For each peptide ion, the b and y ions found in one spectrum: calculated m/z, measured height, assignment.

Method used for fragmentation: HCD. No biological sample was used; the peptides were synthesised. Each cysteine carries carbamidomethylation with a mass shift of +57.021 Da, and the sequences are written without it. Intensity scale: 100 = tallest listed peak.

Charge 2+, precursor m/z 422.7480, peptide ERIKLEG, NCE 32
<pre>
(205.08 10%) y2
(286.15 33%) b2
(320.71 26%) b5++
(358.23 10%) y6++
(385.23 28%) b6++
(399.24 25%) b3
(527.33 100%) b4
(640.41 32%) b5
</pre>

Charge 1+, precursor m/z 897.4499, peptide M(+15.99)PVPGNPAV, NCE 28
<pre>
(245.10 13%) b2
(286.18 18%) y3
(344.16 32%) b3
(400.22 4%) y4
(441.22 1%) b4
(498.24 3%) b5
(554.29 100%) y6
(612.28 20%) b6
(653.36 7%) y7
(750.41 2%) y8
(780.37 4%) b8
</pre>

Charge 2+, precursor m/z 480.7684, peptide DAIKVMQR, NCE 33
<pre>
(175.12 25%) y1
(187.07 20%) b2
(300.16 7%) b3
(303.18 6%) y2
(331.19 33%) y5++
(387.74 17%) y6++
(423.25 16%) y7++
(428.25 4%) b4
(434.22 39%) y3
(527.32 6%) b5
(533.29 100%) y4
(658.36 3%) b6
(661.38 95%) y5
(774.47 16%) y6
(786.42 2%) b7
</pre>

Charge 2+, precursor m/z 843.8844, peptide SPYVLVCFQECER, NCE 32
<pre>
(175.12 9%) y1
(185.09 24%) b2
(304.16 2%) y2
(348.16 69%) b3
(447.22 38%) b4
(464.19 9%) y3
(560.31 18%) b5
(593.23 8%) y4
(659.38 5%) b6
(721.29 13%) y5
(868.36 25%) y6
(1028.39 92%) y7
(1127.46 86%) y8
(1240.54 100%) y9
(1339.61 33%) y10
(1502.68 16%) y11
</pre>

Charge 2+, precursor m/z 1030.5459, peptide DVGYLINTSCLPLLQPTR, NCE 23
<pre>
(175.12 8%) y1
(272.12 5%) b3
(373.22 100%) y3
(435.19 21%) b4
(501.28 51%) y4
(548.27 54%) b5
(614.36 15%) y5
(643.35 7%) y11++
(661.36 50%) b6
(756.91 9%) y13++
(775.40 13%) b7
(813.46 20%) y14++
(824.50 95%) y7
(876.45 18%) b8
(894.99 12%) y15++
(923.50 19%) y16++
(937.58 25%) y8
(963.48 11%) b9
(1097.61 29%) y9
(1123.51 5%) b10
(1184.65 31%) y10
(1236.59 22%) b11
(1285.69 21%) y11
(1399.74 31%) y12
(1512.82 12%) y13
</pre>

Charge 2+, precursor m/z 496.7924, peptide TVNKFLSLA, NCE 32
<pre>
(201.12 100%) b2
(203.14 40%) y2
(290.17 5%) y3
(315.17 9%) b3
(395.73 4%) b7++
(443.26 33%) b4
(590.33 73%) b5
(678.42 9%) y6
(703.41 53%) b6
(790.45 48%) b7
(792.46 58%) y7
</pre>

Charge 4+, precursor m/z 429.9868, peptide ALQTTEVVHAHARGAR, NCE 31
<pre>
(175.12 10%) y1
(185.13 19%) b2
(265.66 3%) y5++
(292.50 13%) y8+++
(303.18 4%) y3
(313.19 3%) b3
(325.52 8%) y9+++
(334.19 10%) y6++
(358.54 12%) y10+++
(369.71 35%) y7++
(401.55 6%) y11+++
(435.24 17%) y12+++
(438.24 87%) y8++
(468.92 8%) y13+++
(472.26 1%) b13+++
(487.77 100%) y9++
(491.26 2%) b14+++
(530.32 2%) y5
(537.31 81%) y10++
(594.31 2%) b11++
(601.83 71%) y11++
(644.33 3%) b6
(652.35 63%) y12++
(667.37 3%) y6
(702.88 20%) y13++
(707.88 4%) b13++
(738.41 3%) y7
(875.47 1%) y8
</pre>

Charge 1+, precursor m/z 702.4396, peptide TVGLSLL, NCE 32
<pre>
(132.10 2%) y1
(201.12 53%) b2
(245.19 11%) y2
(258.14 100%) b3
(332.22 8%) y3
(371.23 24%) b4
(445.30 2%) y4
(458.26 17%) b5
(502.32 5%) y5
(571.34 6%) b6
</pre>

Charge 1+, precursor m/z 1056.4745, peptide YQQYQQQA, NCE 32
<pre>
(218.11 7%) y2
(292.13 100%) b2
(346.17 9%) y3
(420.19 100%) b3
(583.25 20%) b4
(711.31 9%) b5
(839.37 7%) b6
</pre>

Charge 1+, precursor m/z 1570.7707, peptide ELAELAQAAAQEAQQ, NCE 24
<pre>
(275.14 4%) y2
(346.17 3%) y3
(556.30 5%) b5
(603.27 13%) y5
(627.33 9%) b6
(674.31 22%) y6
(745.35 35%) y7
(755.39 18%) b7
(816.38 34%) y8
(826.43 52%) b8
(897.47 71%) b9
(944.44 32%) y9
(968.50 74%) b10
(1015.48 20%) y10
(1096.56 60%) b11
(1128.56 11%) y11
(1225.61 100%) b12
(1257.61 8%) y12
(1296.64 78%) b13
(1328.64 8%) y13
(1424.70 71%) b14
</pre>

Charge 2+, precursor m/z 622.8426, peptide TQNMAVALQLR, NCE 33
<pre>
(175.12 11%) y1
(230.11 75%) b2
(288.20 6%) y2
(344.16 36%) b3
(416.26 11%) y3
(475.20 6%) b4
(529.35 18%) y4
(546.23 3%) b5
(600.38 63%) y5
(645.30 1%) b6
(699.45 64%) y6
(770.49 82%) y7
(901.53 35%) y8
(1015.57 100%) y9
</pre>

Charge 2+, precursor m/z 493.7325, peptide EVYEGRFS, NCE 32
<pre>
(229.12 12%) b2
(379.68 4%) y6++
(466.24 80%) y4
(595.28 75%) y5
(758.35 100%) y6
</pre>

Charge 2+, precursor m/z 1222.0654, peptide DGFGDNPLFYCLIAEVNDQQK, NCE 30
<pre>
(275.17 9%) y2
(320.12 11%) b3
(377.15 3%) b4
(403.23 10%) y3
(492.17 8%) b5
(518.26 18%) y4
(606.22 13%) b6
(632.30 51%) y5
(703.27 3%) b7
(731.37 43%) y6
(816.35 22%) b8
(860.41 39%) y7
(919.46 4%) y15++
(931.45 100%) y8
(963.42 22%) b9
(1044.53 45%) y9
(1126.48 6%) b10
(1157.62 27%) y10
(1286.51 2%) b11
(1317.65 47%) y11
(1480.71 50%) y12
(1627.78 23%) y13
(1837.92 8%) y15
</pre>